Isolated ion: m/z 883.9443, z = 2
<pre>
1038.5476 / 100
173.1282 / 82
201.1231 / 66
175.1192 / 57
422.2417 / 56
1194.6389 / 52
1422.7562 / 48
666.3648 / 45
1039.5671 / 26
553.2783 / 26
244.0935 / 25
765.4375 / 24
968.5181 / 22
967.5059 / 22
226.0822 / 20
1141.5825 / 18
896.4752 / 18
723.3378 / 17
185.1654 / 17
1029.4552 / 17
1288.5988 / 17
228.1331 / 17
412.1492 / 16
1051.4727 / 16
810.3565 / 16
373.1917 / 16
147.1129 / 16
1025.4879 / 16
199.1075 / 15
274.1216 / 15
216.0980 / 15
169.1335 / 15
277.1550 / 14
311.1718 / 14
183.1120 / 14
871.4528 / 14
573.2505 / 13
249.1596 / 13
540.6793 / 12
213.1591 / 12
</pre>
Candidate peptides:
  SLENEGVAAMVLMFQK 99%
Modified residues: none
Chemical formula: C77H127N19O24S2
Theoretical neutral mass: 1765.8743 Da
Mass error: -0.1 ppm
Matched intensity: 64%
Bond coverage: 10 of 15
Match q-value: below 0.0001
Protein: Ribosomal RNA small subunit methyltransferase A (rsmA, Q6MQ47)
Residues: 128-143
Measured neutral mass: 1765.874 Da
Order taken from the database: S1-L2, E3-E5, G6-V7, F14-Q15
Peak identities:
147.11	y1
422.24	y3
553.28	y4
666.36	y5
765.44	y6
896.48	y7
967.51	y8
1038.55	y9
1194.64	y11
201.12	b2
573.25	b5
183.11	b2-18
173.13	a2
185.17	internal VL-28
213.16	internal VL
216.10	internal EN-28
226.08	internal EN-18
228.13	internal GVA
244.09	internal EN
274.12	internal AAM
373.19	internal VAAM

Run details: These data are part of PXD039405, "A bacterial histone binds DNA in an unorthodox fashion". Sample conditions: organism: Bdellovibrio bacteriovorus; material: cells; extract: whole cell extract; method: Q Exactive, HCD, 120 min gradient. The proteins underwent trypsin digestion. The data were collected using HCD fragmentation.